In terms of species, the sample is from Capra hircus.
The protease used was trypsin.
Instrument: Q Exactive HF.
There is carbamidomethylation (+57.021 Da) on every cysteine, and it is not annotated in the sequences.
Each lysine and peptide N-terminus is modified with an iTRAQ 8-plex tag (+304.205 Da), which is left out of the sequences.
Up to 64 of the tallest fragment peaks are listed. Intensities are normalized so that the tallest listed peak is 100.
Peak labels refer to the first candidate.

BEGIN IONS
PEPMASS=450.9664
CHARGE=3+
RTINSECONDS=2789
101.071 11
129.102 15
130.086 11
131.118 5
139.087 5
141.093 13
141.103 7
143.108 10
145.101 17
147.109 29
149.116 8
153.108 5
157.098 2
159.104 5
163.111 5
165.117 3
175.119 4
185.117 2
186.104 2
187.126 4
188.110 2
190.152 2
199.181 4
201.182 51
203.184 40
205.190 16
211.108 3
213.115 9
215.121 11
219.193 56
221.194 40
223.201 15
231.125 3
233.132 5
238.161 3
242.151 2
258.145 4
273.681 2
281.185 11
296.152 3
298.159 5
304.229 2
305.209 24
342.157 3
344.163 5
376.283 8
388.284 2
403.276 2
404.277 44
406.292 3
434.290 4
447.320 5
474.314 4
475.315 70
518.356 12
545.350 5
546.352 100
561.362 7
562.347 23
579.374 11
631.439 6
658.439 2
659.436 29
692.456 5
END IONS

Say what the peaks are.
y2 579.374
y3 692.456
y4^2+ 403.276
y6^2+ 474.314
b1 404.277
b2 475.315
b3 546.352
b4 659.436
y1-NH3 434.290
y2-H2O 561.362
y2-NH3 562.347
a1 376.283
a2 447.320
a3 518.356
a4 631.439
Imm-Q 101.071
whole tag 305.209

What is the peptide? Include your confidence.
  VAALLQK - 0.99

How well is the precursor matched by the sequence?
The theoretical m/z is 450.9691, which gives an error of -6.1 ppm.

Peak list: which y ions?
y2, y3, y4 and y6.